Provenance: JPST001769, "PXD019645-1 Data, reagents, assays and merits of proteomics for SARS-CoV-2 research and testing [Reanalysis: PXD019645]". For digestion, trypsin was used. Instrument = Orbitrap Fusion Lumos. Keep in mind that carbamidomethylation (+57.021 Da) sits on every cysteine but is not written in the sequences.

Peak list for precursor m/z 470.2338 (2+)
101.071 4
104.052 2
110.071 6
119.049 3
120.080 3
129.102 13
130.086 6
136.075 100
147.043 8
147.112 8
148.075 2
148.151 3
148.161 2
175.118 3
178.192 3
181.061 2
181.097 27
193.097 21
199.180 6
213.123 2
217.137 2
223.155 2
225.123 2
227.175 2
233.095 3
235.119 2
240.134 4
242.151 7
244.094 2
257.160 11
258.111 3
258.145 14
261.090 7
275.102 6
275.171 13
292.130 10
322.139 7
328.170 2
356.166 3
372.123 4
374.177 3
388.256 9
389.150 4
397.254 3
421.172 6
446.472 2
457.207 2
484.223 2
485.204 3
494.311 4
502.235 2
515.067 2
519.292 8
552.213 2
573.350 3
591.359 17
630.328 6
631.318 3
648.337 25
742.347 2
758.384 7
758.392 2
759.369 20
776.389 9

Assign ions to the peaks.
{"y1 +K": 147.11, "y2 +Q": 275.17, "y3 +I": 388.26, "y4 +M": 519.29, "y5 +E": 648.34, "y6 +Q": 776.39, "b2 +YQ": 292.13, "b3 +E": 421.17, "b4 +M": 552.21, "y1-18": 129.10, "y1-17": 130.09, "y2-18": 257.16, "y2-17": 258.15, "y5-18": 630.33, "y5-17": 631.32, "y6-18": 758.38, "y6-17": 759.37, "b2-17": 275.10, "EM-28 internal": 233.10, "IQ internal": 242.15, "EM internal": 261.09, "EMI-18 internal": 356.17, "EMI internal": 374.18, "QEM internal": 389.15, "QEMI internal": 502.24, "Q immonium": 101.07, "M immonium": 104.05, "Y immonium": 136.08}

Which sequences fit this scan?
YQEMIQK (99%)

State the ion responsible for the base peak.
The annotation at m/z 136.075 is Y immonium, which stands for the immonium ion of tyrosine.

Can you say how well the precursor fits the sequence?
m/z calculated: 470.2339. Resulting error: -0.1 ppm.